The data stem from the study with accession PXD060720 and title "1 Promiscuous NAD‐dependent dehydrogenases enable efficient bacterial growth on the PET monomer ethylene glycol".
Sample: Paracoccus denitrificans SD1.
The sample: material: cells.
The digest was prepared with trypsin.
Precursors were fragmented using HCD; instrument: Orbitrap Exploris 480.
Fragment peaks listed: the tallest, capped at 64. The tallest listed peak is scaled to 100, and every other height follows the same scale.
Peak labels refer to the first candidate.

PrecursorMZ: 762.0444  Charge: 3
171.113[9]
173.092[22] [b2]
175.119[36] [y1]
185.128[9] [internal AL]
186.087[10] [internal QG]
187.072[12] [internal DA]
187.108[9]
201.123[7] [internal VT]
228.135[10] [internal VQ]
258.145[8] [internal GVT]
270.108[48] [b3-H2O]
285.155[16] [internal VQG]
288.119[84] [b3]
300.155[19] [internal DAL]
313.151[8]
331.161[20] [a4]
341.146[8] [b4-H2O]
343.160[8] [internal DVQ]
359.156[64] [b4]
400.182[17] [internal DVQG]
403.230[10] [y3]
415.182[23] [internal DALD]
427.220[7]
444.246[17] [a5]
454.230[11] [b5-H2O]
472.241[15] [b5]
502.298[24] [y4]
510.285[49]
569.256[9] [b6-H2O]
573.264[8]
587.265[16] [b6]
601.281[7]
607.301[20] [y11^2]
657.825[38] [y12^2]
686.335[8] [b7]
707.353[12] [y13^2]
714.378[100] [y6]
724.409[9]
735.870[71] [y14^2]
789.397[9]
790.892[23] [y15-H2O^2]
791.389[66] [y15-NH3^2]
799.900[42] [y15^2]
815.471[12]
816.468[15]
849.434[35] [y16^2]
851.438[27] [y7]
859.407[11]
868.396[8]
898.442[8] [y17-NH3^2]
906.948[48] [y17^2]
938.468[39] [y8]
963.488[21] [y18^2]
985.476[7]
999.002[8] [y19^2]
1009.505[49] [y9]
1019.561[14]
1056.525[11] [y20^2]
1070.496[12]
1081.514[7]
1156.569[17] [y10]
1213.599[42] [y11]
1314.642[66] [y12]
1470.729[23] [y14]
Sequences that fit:
1. ATDALDVQGVTGFASHPDVLDR [99%]
Theoretical neutral mass: 2283.1131 Da | Backbone bonds with an ion: 18 of 21 | Protein match: Trk system potassium uptake protein TrkA (Pden_4126, A1B9J6) | Location: 39-60 | Measured neutral mass: 2283.111 Da